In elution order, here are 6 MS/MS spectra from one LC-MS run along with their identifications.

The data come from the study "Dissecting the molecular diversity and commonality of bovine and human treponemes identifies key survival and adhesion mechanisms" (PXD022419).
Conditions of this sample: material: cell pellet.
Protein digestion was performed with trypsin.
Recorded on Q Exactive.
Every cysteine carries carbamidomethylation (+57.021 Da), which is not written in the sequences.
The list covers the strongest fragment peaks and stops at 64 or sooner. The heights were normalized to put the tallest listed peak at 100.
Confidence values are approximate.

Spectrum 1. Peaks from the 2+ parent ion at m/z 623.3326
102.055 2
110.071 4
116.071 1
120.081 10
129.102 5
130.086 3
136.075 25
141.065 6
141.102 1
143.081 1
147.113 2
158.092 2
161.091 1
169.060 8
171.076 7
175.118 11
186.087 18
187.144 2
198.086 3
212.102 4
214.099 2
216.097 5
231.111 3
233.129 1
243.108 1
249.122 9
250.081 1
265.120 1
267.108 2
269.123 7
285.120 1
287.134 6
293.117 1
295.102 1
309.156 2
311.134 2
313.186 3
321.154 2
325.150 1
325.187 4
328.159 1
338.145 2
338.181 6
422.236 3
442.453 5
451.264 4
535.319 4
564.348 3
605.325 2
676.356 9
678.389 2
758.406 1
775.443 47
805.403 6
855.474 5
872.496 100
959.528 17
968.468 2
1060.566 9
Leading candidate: ANTSPPNLIYR - 0.99
Backbone bonds with an ion: 9 of 10; Neutral mass: 1244.651 Da
Explained peaks: y1 at 175.118; y2 at 338.181; y3 at 451.264; y4 at 564.348; y5 at 678.389; y6 at 775.443; y7 at 872.496; y8 at 959.528; y9 at 1060.566; b2 at 186.087; b3 at 287.134; y2-NH3 at 321.154; y7-NH3 at 855.474; b2-NH3 at 169.060; b3-H2O at 269.123; a2 at 158.092; NT-H2O internal at 198.086; PN internal at 212.102; NT internal at 216.097; PPN internal at 309.156; PNL internal at 325.187; PPNL internal at 422.236; PPNLI internal at 535.319; imm. Y at 136.075
Apparently also in the isolation window: EFYEASETIR, charge 2, m/z 622.79; its peaks: y5 at 605.325; y6 at 676.356; y7 at 805.403; y8 at 968.468

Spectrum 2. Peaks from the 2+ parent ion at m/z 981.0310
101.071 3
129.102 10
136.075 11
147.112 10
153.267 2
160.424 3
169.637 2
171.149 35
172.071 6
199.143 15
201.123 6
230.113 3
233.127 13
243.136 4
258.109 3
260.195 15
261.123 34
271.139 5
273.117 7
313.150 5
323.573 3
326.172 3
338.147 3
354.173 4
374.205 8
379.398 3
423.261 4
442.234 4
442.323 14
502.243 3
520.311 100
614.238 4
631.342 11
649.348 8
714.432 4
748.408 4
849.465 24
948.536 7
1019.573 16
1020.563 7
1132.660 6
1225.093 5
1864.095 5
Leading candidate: VVGNTTQEIAVTVEPYIK - 0.99
Backbone bonds with an ion: 10 of 17; Neutral mass: 1960.047 Da
Explained peaks: y1 at 147.112; y2 at 260.195; y3 at 423.261; y4 at 520.311; y5 at 649.348; y7 at 849.465; y8 at 948.536; y9 at 1019.573; y10 at 1132.660; b2 at 199.143; y1-H2O at 129.102; y5-H2O at 631.342; a2 at 171.149; GN internal at 172.071; VT internal at 201.123; TQ internal at 230.113; PY-CO internal at 233.127; QE internal at 258.109; PY internal at 261.123; VGN internal at 271.139; GNT internal at 273.117; VEP internal at 326.172; PYI internal at 374.205; imm. Q at 101.071; imm. Y at 136.075

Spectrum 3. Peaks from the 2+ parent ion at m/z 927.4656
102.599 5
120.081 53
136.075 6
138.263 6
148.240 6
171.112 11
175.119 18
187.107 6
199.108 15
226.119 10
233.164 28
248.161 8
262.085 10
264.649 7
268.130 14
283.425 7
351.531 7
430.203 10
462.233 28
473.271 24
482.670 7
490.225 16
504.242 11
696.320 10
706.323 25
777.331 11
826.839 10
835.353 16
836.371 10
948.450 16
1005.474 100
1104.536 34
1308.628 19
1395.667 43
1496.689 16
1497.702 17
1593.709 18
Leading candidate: IFPTSGFVGLEAMGNTGR - 0.90
Backbone bonds with an ion: 10 of 17; Neutral mass: 1852.917 Da
Explained peaks: y1 at 175.119; y5 at 504.242; y7 at 706.323; y8 at 835.353; y9 at 948.450; y10 at 1005.474; y11 at 1104.536; y13 at 1308.628; y14 at 1395.667; y15 at 1496.689; y4-NH3 at 430.203; a2 at 233.164; GL internal at 171.112; PT internal at 199.108; PTSGF internal at 490.225; imm. F at 120.081; y15 M+1 at 1497.702

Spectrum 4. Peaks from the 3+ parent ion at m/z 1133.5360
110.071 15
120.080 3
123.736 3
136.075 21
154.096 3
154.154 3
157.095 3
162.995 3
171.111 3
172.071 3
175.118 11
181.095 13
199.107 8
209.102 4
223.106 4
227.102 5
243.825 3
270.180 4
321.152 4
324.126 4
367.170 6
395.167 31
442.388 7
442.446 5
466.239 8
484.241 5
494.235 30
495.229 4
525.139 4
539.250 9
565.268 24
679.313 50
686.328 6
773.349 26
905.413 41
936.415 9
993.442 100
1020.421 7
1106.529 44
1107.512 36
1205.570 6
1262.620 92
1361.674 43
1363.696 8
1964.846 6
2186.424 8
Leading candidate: ADAHVANPEPTIGDSYNGDIVGVLGYSFSNYR - 0.90
Backbone bonds with an ion: 14 of 31; Neutral mass: 3397.586 Da
Explained peaks: y1 at 175.118; y4 at 539.250; y5 at 686.328; y6 at 773.349; y7 at 936.415; y8 at 993.442; y9 at 1106.529; y11 at 1262.620; y12 at 1361.674; b4 at 395.167; b5 at 494.235; b6 at 565.268; b7 at 679.313; b9 at 905.413; y2-NH3 at 321.152; a4 at 367.170; a5 at 466.239; VG internal at 157.095; VA internal at 171.111; NG internal at 172.071; PT-H2O internal at 181.095; PT internal at 199.107; AH internal at 209.102; PE internal at 227.102; IVG internal at 270.180; PTIGD internal at 484.241; imm. H at 110.071; imm. F at 120.080; imm. Y at 136.075

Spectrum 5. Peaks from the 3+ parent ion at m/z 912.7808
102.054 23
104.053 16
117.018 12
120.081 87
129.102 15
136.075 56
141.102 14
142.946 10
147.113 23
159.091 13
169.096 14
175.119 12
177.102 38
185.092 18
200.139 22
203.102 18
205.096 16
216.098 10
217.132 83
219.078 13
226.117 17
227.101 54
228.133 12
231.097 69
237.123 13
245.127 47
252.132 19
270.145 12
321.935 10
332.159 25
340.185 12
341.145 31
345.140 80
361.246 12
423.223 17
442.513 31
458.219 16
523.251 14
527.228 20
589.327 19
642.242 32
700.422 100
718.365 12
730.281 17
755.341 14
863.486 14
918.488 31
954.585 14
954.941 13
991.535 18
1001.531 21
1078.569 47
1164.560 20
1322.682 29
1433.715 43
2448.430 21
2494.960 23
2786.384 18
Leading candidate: TENLPENWDTTLPFSGAYPEITLK - 0.90
Backbone bonds with an ion: 10 of 23; Neutral mass: 2735.321 Da
Explained peaks: y1 at 147.113; y3 at 361.246; y6 at 700.422; y7 at 863.486; y9 at 991.535; y10 at 1078.569; y12 at 1322.682; b2 at 231.097; b3 at 345.140; b4 at 458.219; y1-H2O at 129.102; a2 at 203.102; SGA internal at 216.098; PFS internal at 332.159; LPE internal at 340.185; PEN internal at 341.145; PENW internal at 527.228; imm. E at 102.054; imm. F at 120.081; imm. Y at 136.075; imm. W at 159.091

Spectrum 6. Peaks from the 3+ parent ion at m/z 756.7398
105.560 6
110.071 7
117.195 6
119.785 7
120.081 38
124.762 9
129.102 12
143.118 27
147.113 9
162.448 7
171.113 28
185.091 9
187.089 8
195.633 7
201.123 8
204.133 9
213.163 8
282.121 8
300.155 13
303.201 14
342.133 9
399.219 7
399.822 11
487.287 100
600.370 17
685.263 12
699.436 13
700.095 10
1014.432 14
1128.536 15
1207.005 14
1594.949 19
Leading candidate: GLEVLIM(ox)PDEIDDIVIPSVGK - 0.90
Backbone bonds with an ion: 9 of 20; Neutral mass: 2267.198 Da
Explained peaks: y1 at 147.113; y2 at 204.133; y3 at 303.201; y5 at 487.287; y6 at 600.370; y7 at 699.436; b2 at 171.113; b3 at 300.155; b4 at 399.219; y1-H2O at 129.102; a2 at 143.118; PS internal at 185.091; PDEIDD internal at 685.263